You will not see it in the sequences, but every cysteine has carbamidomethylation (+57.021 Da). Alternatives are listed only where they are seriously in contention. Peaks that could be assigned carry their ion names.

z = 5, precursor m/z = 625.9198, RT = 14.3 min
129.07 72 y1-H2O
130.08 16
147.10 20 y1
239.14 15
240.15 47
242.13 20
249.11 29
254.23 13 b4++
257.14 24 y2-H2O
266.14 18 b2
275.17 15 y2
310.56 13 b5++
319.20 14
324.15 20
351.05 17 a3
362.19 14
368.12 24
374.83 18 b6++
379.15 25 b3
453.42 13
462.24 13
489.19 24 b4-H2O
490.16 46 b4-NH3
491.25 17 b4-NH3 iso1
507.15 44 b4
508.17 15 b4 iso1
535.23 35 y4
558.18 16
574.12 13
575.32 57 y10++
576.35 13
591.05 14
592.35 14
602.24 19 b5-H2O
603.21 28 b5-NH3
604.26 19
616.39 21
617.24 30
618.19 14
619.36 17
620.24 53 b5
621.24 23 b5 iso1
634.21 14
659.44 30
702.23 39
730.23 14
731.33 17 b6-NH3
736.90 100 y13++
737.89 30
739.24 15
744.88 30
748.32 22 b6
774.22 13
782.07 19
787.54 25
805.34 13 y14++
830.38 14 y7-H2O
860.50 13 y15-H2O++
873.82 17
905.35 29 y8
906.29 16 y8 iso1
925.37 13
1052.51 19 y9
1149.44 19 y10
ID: QHLQLQQQQQQQHPPEPFGGQQPYKK (almost certain, 99%)
Modifications: none
Elemental formula: C138H209N43O41
Calculated mass: 3124.5591 Da
Matched intensity: 57%
Bonds covered: 13 of 25
Organism: Drosophila melanogaster
Neutral mass: 3124.563 Da

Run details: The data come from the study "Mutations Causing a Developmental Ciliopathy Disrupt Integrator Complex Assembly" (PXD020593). Species listed for the study: Drosophila melanogaster and Homo sapiens. The sample: strain: S2. Digestion enzyme: trypsin. MS/MS acquired on Orbitrap Fusion. Fragment tolerance: 0.5 m/z.